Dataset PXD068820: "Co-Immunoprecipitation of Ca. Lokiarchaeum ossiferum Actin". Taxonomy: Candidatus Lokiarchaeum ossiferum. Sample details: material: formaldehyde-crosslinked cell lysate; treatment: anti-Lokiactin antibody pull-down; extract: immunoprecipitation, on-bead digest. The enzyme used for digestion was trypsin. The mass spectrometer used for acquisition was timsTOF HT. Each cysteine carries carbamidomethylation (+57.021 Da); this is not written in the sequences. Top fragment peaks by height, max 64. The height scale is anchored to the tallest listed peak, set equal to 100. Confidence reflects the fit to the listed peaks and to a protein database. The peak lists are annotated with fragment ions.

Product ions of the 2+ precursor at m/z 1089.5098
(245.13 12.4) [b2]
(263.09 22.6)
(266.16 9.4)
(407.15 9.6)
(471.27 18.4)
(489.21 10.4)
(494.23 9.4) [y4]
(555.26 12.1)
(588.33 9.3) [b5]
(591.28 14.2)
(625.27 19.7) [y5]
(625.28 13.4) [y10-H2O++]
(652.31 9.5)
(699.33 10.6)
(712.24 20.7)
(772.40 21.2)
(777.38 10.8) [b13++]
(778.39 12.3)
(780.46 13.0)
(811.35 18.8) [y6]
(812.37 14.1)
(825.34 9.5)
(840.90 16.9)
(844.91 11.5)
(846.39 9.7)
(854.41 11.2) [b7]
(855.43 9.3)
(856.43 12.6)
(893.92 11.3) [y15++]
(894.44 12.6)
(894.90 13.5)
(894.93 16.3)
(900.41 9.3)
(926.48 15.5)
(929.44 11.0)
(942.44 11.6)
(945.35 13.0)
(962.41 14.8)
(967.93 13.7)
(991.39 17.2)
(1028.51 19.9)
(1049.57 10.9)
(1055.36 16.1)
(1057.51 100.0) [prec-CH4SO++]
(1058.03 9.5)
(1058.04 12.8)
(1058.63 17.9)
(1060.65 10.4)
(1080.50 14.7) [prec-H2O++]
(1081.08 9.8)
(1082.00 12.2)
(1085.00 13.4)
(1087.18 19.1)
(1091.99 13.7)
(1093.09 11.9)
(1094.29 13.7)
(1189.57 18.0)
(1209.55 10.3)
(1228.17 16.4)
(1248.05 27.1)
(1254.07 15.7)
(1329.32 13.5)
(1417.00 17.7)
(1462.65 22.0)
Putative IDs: {"LMFPVEHGVIEDWMAM(ox)EK": "probable"}
Mass error: +2.5 ppm
Intensity explained: 24%
Bond coverage: 7 of 17
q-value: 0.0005
Precursor neutral mass: 2177.005 Da
Order not shown by the fragments: L1-M2, P4-V5, E6-H7, G8-D12, A15-K18